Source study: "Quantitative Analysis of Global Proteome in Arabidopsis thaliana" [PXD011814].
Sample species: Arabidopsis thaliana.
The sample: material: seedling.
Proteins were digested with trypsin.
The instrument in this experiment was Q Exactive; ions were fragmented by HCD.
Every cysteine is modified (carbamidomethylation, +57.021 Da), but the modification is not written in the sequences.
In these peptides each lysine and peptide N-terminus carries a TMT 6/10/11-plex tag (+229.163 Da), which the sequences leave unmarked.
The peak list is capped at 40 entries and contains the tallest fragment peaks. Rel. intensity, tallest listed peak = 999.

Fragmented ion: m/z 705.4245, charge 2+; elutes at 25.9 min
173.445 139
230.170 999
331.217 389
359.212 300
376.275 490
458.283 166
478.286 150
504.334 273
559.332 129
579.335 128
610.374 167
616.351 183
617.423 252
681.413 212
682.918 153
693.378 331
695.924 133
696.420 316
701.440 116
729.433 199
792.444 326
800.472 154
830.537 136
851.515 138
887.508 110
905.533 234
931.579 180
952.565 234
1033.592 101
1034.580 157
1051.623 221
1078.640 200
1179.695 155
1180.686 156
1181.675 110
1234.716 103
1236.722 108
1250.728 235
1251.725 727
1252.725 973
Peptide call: EVTGIASFK [99%]
Mods: only the fixed ones; Chemical formula: C59[13C]8H110N12[15N]2O18; Theoretical neutral mass: 1408.8332 Da; Precursor error: +0.9 ppm; Explained intensity: 47%; Backbone bonds with an ion: 8 of 8
Peak assignments:
cleaved tag 230.17
a(1) 331.22
b(1) 359.21
y(1) 376.28
b(2) 458.28
b(3) 559.33
y(3) 610.37
b(4) 616.35
y(4) 681.41
prec-H2O²⁺ 696.42
a(5) 701.44
b(5) 729.43
b(6) 800.47
y(6) 851.52
b(7) 887.51
y(7) 952.57
b(8) 1034.58
y(8) 1051.62